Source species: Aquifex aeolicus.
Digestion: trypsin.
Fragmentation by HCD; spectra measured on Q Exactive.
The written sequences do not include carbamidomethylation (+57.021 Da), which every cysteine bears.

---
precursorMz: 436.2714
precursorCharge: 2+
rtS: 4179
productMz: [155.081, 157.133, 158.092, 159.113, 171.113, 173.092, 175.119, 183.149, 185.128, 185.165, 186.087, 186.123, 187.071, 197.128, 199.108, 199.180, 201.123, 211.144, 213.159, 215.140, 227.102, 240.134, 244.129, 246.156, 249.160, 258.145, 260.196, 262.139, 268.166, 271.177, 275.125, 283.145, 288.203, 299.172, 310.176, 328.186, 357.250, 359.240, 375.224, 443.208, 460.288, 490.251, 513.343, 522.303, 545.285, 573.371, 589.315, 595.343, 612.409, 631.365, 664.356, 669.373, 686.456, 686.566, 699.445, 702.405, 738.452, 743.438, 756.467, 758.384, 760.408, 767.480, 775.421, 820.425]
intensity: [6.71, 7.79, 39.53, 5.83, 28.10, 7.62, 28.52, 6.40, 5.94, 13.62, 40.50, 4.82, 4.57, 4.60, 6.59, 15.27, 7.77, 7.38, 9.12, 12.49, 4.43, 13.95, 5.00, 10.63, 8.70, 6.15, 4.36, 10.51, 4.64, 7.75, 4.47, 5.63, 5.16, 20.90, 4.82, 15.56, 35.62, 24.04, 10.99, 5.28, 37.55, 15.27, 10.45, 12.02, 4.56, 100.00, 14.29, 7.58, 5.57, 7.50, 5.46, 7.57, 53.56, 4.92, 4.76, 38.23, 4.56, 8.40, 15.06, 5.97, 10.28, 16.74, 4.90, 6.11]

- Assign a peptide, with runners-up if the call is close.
  1. NAIITAIR, 0.99

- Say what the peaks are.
  155.08 TA-H2O internal, 157.13 AI-CO internal, 158.09 a2+, 173.09 TA internal, 175.12 y1+, 185.13 AI internal, 186.09 b2+, 197.13 IT-H2O internal, 215.14 IT internal, 271.18 a3+, 288.20 y2+, 299.17 b3+, 359.24 y3+, 460.29 y4+, 573.37 y5+, 686.46 y6+
Another precursor seems to contribute: LGSVGVPIK [z=2] - 171.11 b2+, 258.15 b3+, 260.20 y2+, 357.25 y3+, 513.34 y5+, 612.41 y6+